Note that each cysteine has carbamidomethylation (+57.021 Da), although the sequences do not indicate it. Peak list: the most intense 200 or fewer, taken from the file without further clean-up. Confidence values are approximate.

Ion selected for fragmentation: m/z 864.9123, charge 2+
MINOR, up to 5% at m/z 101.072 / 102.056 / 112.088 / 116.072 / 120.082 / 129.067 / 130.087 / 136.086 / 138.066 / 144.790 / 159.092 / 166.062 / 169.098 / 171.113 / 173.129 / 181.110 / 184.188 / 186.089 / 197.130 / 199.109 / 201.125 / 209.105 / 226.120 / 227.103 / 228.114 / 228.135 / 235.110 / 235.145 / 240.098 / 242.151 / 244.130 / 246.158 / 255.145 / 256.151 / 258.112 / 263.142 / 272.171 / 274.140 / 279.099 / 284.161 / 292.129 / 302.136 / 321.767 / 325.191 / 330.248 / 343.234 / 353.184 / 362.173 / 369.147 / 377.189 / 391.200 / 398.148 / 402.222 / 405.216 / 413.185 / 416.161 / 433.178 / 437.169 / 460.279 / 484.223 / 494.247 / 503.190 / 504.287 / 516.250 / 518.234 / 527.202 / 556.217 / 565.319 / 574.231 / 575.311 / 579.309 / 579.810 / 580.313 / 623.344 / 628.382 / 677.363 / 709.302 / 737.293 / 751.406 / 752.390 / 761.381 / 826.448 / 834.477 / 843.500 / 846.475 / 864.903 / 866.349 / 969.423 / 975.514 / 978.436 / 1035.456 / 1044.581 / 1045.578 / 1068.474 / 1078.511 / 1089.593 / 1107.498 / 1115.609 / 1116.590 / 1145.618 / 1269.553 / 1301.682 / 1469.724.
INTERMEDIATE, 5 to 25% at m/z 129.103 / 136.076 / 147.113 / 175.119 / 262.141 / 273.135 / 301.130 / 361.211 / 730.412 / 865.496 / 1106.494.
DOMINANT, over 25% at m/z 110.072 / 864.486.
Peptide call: HYDSAYQLGAYVVDK
Certainty: firm
Modified residues: none; Monoisotopic mass: 1727.8155 Da; Mass error: -3.2 ppm; Matched intensity: 44%; Neutral mass: 1727.810 Da; Order not shown by the fragments: H1-Y2
Annotated peaks: immonium Q at 101.072, immonium H at 110.072, int GA at 129.067, y1-18 at 129.103, y1-17 at 130.087, immonium Y at 136.076, y1 at 147.113, int LG at 171.113, int AY at 235.110, int YV-28 at 235.145, int QL at 242.151, y2-18 at 244.130, y2 at 262.141, int YV at 263.142, a2 at 273.135, a2 13C at 274.140, int YD at 279.099, int YQ at 292.129, b2 at 301.130, b2 13C at 302.136, y3 at 361.211, int GAYV at 391.200, b3-18 at 398.148, int YQL at 405.216, b3 at 416.161, b7(2+) at 433.178, int YDSA at 437.169, y4 at 460.279, b4 at 503.190, b9(2+) at 518.234, b5-18 at 556.217, b5 at 574.231, y5 at 623.344, y6-17 at 677.363, a6 at 709.302, b6 at 737.293, y7 at 751.406, y8-18 at 846.475, y9-17 at 975.514, b8 at 978.436, b9 at 1035.456, b10 at 1106.494, b10 13C at 1107.498, b11 at 1269.553

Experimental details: The origin of the sample is Neurospora crassa. Recorded for this sample: strain: FGSC 2489; genotype: wild type; medium: Vogel's salts, pre-grown on 2% sucrose; treatment: cellobiose; dose: 0.5%; time: 2 minute. The digest was prepared with trypsin. These spectra were measured on Q Exactive.